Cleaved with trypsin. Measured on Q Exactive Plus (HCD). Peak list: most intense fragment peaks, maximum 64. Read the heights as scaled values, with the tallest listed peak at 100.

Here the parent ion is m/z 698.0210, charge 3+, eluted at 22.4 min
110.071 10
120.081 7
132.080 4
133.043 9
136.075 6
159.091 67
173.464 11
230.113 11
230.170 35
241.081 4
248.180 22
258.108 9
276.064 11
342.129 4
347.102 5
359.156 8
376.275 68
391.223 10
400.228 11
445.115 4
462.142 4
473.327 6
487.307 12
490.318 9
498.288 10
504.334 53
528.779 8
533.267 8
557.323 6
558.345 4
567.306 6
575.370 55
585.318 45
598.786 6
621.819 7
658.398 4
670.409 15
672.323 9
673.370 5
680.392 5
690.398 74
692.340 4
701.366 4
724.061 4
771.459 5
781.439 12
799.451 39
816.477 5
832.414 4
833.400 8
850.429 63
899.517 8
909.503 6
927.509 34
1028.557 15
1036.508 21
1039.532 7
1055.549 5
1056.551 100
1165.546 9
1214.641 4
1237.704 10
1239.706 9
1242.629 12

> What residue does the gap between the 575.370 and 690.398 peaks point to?
The two peaks differ by 115.028; this matches aspartate (D), residue mass 115.027.

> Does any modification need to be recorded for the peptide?
Yes, this peptide carries a TMT 6/10/11-plex tag on the N-terminus, carbamidomethylation on C10 and a TMT 6/10/11-plex tag on K14.

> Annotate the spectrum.
- y1 +K[TMT6plex], 376.275
- y2 +Q, 504.334
- y3 +A, 575.370
- y4 +D, 690.398
- y5 +C[Carbamidomethyl], 850.429
- y6 +W, 1036.508
- y7 +E, 1165.546
- b3 +[TMT6plex]-PGN, 498.288
- b4 +S, 585.318
- b6 +IT, 799.451
- b7 +Q, 927.509
- b8 +E, 1056.551
- b9 +W, 1242.629
- y2-NH3, 487.307
- y3-NH3, 558.345
- y4-NH3, 673.370
- y5-H2O, 832.414
- y5-NH3, 833.400
- b4-H2O, 567.306
- b5-H2O, 680.392
- b6-H2O, 781.439
- b7-H2O, 909.503
- b8-NH3, 1039.532
- a4, 557.323
- a6, 771.459
- a7, 899.517
- a8, 1028.557
- a9, 1214.641
- parent-NH3³⁺, 692.340
- TQ internal, 230.113
- QE internal, 258.108
- C[Carbamidomethyl]D internal, 276.064
- C[Carbamidomethyl]DA internal, 347.102
- TQE internal, 359.156
- WC[Carbamidomethyl]D internal, 462.142
- C(cam) immonium, 133.043
- W immonium, 159.091
- whole tag, 230.170

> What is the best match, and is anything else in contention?
* [TMT6plex]-PGNSITQEWC[Carbamidomethyl]DAQK[TMT6plex] | 99%

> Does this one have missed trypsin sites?
No, none.